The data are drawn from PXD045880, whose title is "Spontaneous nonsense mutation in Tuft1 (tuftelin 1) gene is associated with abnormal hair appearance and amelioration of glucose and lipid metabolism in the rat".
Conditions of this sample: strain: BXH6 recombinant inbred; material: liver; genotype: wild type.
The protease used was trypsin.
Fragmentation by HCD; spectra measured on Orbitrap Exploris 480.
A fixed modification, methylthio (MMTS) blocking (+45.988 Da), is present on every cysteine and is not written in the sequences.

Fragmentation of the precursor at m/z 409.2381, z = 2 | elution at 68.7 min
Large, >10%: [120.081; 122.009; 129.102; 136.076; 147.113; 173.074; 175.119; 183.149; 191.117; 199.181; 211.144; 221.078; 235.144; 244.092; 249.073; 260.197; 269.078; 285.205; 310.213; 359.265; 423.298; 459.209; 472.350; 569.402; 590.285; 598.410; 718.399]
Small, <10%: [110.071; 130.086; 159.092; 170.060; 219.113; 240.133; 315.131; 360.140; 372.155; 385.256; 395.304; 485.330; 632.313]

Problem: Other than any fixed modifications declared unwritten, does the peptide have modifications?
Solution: No modification to report.

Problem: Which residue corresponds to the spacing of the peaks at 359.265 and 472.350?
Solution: They sit 113.085 apart, and that matches leucine or isoleucine (L/I) (residue mass 113.084).

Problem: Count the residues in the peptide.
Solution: It has 7 residues.

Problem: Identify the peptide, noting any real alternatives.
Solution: VCPLVIK
Match confidence: 99%

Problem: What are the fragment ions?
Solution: y1 +K (147.113) | y2 +I (260.197) | y3 +V (359.265) | y4 +L (472.350) | y5 +P (569.402) | y5 2+ (285.205) | y6 +C (718.399) | b2 +VC (249.073) | b4 +PL (459.209) | y1-H2O (129.102) | y1-NH3 (130.086) | a2 (221.078) | int. PL-CO (183.149) | int. PL (211.144) | int. PLV (310.213) | int. CPL (360.140) | int. PLVI (423.298)

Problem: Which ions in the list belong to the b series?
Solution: b2 and b4.

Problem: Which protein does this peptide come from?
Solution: Protein MON2 homolog (Mon2, D3ZCG3), residues 274 to 280 (shared; other genes: 1).

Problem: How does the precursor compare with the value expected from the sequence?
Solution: The computed m/z is 409.2374; the error is therefore +1.8 ppm.